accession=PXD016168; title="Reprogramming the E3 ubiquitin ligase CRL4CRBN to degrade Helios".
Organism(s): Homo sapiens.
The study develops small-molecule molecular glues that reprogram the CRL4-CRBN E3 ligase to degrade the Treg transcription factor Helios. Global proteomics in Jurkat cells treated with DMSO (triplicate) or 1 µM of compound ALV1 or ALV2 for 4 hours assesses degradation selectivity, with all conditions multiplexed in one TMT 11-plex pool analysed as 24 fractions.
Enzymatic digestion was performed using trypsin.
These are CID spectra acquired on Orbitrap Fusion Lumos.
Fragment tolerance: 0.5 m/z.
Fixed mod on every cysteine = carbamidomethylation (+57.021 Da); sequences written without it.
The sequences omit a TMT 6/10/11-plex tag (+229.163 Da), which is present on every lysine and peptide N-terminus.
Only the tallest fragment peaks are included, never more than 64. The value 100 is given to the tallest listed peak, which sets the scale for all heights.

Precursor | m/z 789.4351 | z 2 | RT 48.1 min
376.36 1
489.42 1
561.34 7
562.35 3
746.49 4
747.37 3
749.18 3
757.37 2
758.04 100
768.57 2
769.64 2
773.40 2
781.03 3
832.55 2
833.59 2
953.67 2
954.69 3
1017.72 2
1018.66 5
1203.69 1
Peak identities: 376.36: y1 | 489.42: y2 | 561.34: b3 | 562.35: b3 iso1 | 746.49: b5 | 832.55: y5
Shortlist:
- SEDGQPM[Oxidation]VLK (0.90)
Formula: C62[13C]8H118N14[15N]2O22S
Theoretical neutral mass: 1576.8536 Da
Share of listed intensity explained: 12%
Bonds covered: 4 of 9
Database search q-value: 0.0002
Taxon: Homo sapiens
Observed mass: 1576.856 Da
Order not shown by the fragments: S1-D3, G4-Q5, P6-V8